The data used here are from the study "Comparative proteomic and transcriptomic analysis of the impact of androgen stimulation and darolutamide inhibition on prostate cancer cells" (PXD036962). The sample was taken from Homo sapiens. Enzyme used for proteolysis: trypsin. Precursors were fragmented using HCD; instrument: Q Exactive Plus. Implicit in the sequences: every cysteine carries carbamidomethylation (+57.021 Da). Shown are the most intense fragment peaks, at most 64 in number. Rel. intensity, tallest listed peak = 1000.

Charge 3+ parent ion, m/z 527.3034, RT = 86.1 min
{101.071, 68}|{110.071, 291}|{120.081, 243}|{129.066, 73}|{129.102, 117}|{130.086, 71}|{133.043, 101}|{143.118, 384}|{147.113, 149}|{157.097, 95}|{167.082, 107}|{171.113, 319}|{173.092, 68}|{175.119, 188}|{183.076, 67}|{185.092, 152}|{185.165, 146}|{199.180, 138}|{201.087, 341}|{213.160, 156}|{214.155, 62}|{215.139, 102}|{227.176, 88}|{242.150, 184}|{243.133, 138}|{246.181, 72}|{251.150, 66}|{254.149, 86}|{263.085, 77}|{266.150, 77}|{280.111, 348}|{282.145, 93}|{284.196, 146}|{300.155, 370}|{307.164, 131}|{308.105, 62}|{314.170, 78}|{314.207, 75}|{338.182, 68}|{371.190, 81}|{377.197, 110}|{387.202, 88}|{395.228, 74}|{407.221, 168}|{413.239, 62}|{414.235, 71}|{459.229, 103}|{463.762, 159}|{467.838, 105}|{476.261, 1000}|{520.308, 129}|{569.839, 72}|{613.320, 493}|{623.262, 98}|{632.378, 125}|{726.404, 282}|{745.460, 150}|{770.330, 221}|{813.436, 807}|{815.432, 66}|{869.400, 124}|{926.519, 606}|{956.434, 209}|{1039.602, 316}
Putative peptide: AGIEAVLLSLHPGFR
ID confidence: 99%
Modifications: none | Elemental formula: C73H118N20O19 | Calculated monoisotopic mass: 1578.8882 Da | Matched intensity: 73% | Bond coverage: 11 of 14 | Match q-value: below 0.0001 | Protein match: GDP-D-glucose phosphorylase 1 (GDPGP1, Q6ZNW5) | Residues: 188-202 | Precursor neutral mass: 1578.888 Da | Residues whose order the peaks leave open: A1-G2, P12-F14
Marked peaks: y4 at 476.261, y7 at 813.436, y8 at 926.519, y5 at 613.320, internal-GI-CO at 143.118, internal-GIE at 300.155, internal-EA at 201.087, internal-GI at 171.113, y9 at 1039.602, imm. H at 110.071, y6 at 726.404, imm. F at 120.081, y1 at 175.119, b3 at 242.150, y7(2+) at 407.221, y8(2+) at 463.762, internal-VL at 213.160, internal-VL-CO at 185.165, internal-AVL at 284.196, internal-LL-CO at 199.180, internal-IE at 243.133, y5(2+) at 307.164, y9(2+) at 520.308, internal-IE-CO at 215.139, internal-GIE-H2O at 282.145, internal-LL at 227.176, b4 at 371.190, internal-IEA at 314.170, internal-LLS at 314.207, b2 at 129.066, y10(2+) at 569.839, internal-EA-CO at 173.092, a2 at 101.071, internal-SLH at 338.182, internal-EA-H2O at 183.076, internal-LH at 251.150, internal-IEAV at 413.239, a3 at 214.155